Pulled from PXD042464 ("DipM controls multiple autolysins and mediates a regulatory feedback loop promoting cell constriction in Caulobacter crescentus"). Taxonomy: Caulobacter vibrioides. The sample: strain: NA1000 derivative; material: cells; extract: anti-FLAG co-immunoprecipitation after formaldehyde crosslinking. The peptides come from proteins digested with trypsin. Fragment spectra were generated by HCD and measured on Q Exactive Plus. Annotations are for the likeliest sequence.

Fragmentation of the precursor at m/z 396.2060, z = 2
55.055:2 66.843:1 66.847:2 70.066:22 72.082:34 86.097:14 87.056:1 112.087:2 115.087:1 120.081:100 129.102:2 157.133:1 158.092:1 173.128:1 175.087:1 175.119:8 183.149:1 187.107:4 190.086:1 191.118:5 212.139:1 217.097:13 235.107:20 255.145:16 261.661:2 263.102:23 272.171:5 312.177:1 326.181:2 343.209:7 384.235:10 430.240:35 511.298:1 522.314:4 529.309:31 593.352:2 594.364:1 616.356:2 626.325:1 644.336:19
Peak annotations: 175.119 is y1 +R, 272.171 is y2 +P, 343.209 is y3 +A, 430.240 is y4 +S, 529.309 is y5 +V, 644.336 is y6 +D, 263.102 is b2 +FD, 158.092 is y1-NH3, 255.145 is y2-NH3, 326.181 is y3-NH3, 511.298 is y5-H2O, 626.325 is y6-H2O, 235.107 is a2, 187.107 is internal VS, 70.066 is Imm-P, 72.082 is Imm-V, 112.087 is Imm-R-NH3, 120.081 is Imm-F
Putative peptide: FDVSAPR [secure]
Chemical formula: C35H54N10O11 | Calculated mass: 790.3974 Da | Mass error: +0.1 ppm | Intensity explained: 82% | Bond coverage: 6 of 6 | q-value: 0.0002 | From protein: beta-glucosidase (CCNA_03149, A0A0H3CBJ4) | Species: Caulobacter vibrioides | Precursor neutral mass: 790.397 Da | Termini: one end was not made by the enzyme